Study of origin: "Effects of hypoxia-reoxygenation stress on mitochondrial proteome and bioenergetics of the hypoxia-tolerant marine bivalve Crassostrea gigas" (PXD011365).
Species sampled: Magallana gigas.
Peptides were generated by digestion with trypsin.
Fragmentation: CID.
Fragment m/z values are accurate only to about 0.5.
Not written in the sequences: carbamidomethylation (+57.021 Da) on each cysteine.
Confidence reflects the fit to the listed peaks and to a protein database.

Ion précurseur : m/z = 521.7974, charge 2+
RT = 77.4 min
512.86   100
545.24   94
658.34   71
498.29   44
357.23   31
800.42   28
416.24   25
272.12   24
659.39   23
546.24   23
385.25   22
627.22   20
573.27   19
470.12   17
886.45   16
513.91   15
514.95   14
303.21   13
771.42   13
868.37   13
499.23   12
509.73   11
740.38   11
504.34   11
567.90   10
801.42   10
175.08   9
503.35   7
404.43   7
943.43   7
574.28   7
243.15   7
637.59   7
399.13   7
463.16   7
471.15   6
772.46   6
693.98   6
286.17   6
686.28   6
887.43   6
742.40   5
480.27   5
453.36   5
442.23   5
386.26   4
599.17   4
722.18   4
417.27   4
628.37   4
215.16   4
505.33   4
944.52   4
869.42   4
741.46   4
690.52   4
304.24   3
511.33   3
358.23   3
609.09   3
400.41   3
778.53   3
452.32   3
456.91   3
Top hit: VGDLLEIQR - almost certain
Modified residues: none
Formula: C45H79N13O15
Monoisotopic mass: 1041.5819 Da
Error: -1.5 ppm
Explained intensity: 67%
Protein: LRAT domain-containing protein (A0A8W8NW02)
Species: Magallana gigas
Marked peaks:
* 175.08 = y1
* 272.12 = b3
* 286.17 = y2-NH3
* 303.21 = y2
* 385.25 = b4
* 399.13 = y3-NH3
* 416.24 = y3
* 417.27 = y3 isotope
* 480.27 = b5-H2O
* 498.29 = b5
* 499.23 = b5 isotope
* 512.86 = precursor-H2O++
* 545.24 = y4
* 546.24 = y4 isotope
* 627.22 = b6
* 628.37 = b6 isotope
* 658.34 = y5
* 659.39 = y5 isotope
* 740.38 = b7
* 741.46 = b7 isotope
* 771.42 = y6
* 772.46 = y6 isotope
* 868.37 = b8
* 886.45 = y7
* 887.43 = y7 isotope
* 943.43 = y8
* 944.52 = y8 isotope